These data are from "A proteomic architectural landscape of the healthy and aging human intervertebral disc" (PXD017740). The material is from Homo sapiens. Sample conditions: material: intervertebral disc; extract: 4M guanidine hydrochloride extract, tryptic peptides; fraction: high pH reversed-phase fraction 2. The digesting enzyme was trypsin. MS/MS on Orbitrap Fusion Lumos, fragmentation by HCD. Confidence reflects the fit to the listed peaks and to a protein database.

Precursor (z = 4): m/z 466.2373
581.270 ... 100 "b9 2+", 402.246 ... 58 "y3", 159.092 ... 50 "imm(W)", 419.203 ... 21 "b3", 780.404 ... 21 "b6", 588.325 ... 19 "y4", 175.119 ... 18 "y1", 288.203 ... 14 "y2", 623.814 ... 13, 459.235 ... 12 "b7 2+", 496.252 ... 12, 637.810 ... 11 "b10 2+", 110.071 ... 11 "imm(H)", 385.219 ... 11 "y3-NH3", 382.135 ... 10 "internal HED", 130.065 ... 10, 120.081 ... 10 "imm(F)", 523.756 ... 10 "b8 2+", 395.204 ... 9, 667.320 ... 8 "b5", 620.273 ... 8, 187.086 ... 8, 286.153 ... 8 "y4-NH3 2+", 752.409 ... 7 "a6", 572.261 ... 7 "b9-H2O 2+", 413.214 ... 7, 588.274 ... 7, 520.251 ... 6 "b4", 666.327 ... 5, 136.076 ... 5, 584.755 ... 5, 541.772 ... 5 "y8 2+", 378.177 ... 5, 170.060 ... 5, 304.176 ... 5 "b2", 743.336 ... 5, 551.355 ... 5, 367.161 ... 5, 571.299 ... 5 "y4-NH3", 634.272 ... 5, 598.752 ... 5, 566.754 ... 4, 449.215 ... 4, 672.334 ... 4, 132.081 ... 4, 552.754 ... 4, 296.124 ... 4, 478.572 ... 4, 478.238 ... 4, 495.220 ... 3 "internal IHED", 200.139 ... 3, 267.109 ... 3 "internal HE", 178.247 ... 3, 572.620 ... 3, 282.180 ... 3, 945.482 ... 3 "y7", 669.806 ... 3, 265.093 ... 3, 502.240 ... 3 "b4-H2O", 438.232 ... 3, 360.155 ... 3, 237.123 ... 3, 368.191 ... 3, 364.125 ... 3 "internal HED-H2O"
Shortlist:
* RFN[Deamidated]TFIHEDIWNIR, 0.99
Theoretical neutral mass: 1860.9271 Da
Share of listed intensity explained: 71%
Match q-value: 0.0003
From protein: Ribonuclease 4 (RNASE4, P34096)
Position in protein: 69-82